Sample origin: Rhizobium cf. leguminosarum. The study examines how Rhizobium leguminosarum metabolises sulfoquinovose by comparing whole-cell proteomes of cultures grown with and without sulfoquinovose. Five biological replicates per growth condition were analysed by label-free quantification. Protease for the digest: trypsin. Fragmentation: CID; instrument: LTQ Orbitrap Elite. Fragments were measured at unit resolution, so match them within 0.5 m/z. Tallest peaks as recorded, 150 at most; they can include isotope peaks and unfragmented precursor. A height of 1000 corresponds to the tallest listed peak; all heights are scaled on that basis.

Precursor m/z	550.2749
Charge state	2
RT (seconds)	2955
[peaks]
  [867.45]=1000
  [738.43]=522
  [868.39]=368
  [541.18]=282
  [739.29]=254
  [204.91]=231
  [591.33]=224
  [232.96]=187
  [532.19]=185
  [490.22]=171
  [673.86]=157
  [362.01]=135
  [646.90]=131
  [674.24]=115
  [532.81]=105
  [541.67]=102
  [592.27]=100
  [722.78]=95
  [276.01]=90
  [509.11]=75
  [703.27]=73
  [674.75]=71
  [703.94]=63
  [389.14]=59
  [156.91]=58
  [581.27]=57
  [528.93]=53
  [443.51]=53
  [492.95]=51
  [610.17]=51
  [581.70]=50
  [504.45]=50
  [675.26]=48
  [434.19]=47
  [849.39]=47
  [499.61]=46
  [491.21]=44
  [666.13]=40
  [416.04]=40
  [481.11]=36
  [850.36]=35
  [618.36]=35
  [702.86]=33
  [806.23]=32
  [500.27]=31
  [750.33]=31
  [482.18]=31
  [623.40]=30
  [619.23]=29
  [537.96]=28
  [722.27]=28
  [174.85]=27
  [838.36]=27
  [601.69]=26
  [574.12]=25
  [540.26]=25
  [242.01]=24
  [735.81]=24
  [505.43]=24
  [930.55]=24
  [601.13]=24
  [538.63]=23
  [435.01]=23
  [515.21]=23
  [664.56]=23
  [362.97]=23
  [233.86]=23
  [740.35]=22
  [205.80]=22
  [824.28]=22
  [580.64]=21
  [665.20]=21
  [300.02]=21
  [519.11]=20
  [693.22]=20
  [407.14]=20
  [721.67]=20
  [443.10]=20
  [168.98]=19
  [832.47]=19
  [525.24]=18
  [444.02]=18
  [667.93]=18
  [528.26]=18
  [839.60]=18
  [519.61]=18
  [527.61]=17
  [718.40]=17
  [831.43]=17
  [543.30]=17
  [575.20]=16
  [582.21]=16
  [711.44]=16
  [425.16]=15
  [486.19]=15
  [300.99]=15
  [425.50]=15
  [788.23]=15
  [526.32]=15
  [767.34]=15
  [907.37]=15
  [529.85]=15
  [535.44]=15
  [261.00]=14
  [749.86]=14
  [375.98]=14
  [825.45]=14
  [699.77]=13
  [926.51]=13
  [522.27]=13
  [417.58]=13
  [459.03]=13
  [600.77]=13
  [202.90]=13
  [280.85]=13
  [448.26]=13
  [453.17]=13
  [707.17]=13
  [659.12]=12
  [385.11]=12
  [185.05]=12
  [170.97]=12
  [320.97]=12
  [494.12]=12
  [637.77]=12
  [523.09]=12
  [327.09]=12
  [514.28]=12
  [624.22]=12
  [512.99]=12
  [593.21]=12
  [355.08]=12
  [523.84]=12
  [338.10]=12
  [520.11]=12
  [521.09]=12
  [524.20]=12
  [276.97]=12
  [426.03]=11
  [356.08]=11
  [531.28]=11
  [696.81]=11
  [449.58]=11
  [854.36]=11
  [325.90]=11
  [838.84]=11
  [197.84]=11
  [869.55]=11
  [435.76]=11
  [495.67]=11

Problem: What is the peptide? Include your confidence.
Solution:
  TMEFTTLTR (secure, 99%)

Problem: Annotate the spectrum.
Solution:
y7	867.45
y6	738.43
y7 isotope	868.39
precursor-H2O^2+	541.18
y6 isotope	739.29
a2	204.91
y5	591.33
b2	232.96
y4	490.22
b3	362.01
y5 isotope	592.27
y2	276.01
b4	509.11
y3	389.14
b5	610.17
y7-H2O	849.39
a4	481.11
b7-H2O	806.23
b3 isotope	362.97
b7	824.28
b6-H2O	693.22
b7 isotope	825.45